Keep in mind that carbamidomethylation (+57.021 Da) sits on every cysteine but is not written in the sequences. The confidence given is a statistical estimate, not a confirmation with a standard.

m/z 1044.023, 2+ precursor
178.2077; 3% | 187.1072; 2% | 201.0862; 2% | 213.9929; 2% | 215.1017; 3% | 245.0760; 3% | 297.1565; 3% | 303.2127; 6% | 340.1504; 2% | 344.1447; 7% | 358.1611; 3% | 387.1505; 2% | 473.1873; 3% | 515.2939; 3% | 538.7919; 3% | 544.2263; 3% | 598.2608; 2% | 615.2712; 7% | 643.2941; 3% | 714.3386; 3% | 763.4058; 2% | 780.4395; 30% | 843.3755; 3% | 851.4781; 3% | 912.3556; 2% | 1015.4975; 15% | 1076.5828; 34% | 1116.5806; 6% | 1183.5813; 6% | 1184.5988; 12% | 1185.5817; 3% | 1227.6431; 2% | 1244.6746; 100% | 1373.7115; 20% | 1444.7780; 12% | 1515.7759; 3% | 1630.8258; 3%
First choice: VDELDAAEPAPGAAPPAPDRK (very high, 99%)
Calculated mass: 2086.0331 Da | Matched intensity: 81% | Cleavages seen: 12 of 20 | Measured neutral mass: 2086.031 Da | Residues whose order the peaks leave open: V1-D2, P9-A10, P11-A13, P15-A17, P18-D19, R20-K21
Ions assigned:
187.11  a2
201.09  internal AE
215.10  b2
245.08  internal DE
297.16  internal APGA
303.21  y2
340.15  internal DEL-H2O
344.14  b3
358.16  internal DEL
387.15  internal DAAE
473.19  internal DELD
515.29  y4
538.79  y11++
643.29  b6
714.34  b7
763.41  y7-NH3
780.44  y7
843.38  b8
851.48  y8
1076.58  y11
1227.64  y13-NH3
1244.67  y13
1373.71  y14
1444.78  y15
1515.78  y16
1630.83  y17

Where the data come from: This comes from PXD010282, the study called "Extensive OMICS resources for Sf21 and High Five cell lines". Species in the dataset: Spodoptera frugiperda and Trichoplusia ni. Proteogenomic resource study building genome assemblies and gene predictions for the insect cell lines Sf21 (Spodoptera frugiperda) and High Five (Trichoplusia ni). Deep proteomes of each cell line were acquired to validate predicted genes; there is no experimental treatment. Experimental condition: strain: High Five; material: cells; extract: tryptic peptides, high pH reversed-phase prefractionated; method: MaxQuant Andromeda peak list, HCD FTMS. Digestion of the proteins employed trypsin. Peaks come from MaxQuant's processed lists, in which most multiply charged fragments are given as 1+.